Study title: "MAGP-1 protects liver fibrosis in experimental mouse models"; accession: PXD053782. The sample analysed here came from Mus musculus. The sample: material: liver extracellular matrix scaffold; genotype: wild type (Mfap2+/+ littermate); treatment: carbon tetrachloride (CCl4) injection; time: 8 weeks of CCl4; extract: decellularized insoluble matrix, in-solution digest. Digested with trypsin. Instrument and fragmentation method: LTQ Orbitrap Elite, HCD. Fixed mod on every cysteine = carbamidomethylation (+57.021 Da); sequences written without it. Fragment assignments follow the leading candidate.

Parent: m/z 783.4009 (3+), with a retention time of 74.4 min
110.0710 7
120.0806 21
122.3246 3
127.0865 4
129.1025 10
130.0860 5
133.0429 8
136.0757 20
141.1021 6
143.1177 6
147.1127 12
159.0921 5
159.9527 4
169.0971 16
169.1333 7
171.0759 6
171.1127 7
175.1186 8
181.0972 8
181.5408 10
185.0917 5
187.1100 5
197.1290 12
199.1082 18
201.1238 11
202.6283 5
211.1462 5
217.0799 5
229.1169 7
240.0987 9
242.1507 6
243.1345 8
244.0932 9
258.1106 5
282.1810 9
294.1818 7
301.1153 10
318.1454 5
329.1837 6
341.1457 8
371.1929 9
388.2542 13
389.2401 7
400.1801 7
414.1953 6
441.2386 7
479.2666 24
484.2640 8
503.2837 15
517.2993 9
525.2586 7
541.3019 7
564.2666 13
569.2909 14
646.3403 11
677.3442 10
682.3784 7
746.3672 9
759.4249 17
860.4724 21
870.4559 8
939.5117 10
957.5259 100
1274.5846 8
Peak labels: {"y1 +K": 147.1127, "y3 +LE": 389.2401, "y4 +Q": 517.2993, "y5 +E": 646.3403, "y6 +L": 759.4249, "y7 +T": 860.4724, "y8 +P": 957.5259, "y8²⁺": 479.2666, "b2 +LD": 229.1169, "b5 +TSF": 564.2666, "b6 +L": 677.3442, "y1-H2O": 129.1025, "y1-NH3": 130.0860, "y8-H2O": 939.5117, "b12-H2O": 1274.5846, "a2": 201.1238, "internal-VP-CO": 169.1333, "internal-PT-CO": 171.1127, "internal-PT-H2O": 181.0972, "internal-VP": 197.1290, "internal-PT": 199.1082, "internal-DT": 217.0799, "internal-EQ-H2O": 240.0987, "internal-QL": 242.1507, "internal-LE": 243.1345, "internal-EQ": 258.1106, "internal-QGD": 301.1153, "internal-LEQ": 371.1929, "internal-QGDV": 400.1801, "internal-PTLEQ": 569.2909, "internal-PTLEQL": 682.3784, "imm. F": 120.0806}
Peptide: LDTSFLEQGDVSVPTLEQLEK, 0.99
Monoisotopic mass: 2347.1795 Da
Organism: Mus musculus
Residues whose order the peaks leave open: L1-D2, T3-F5, E7-V13, L19-E20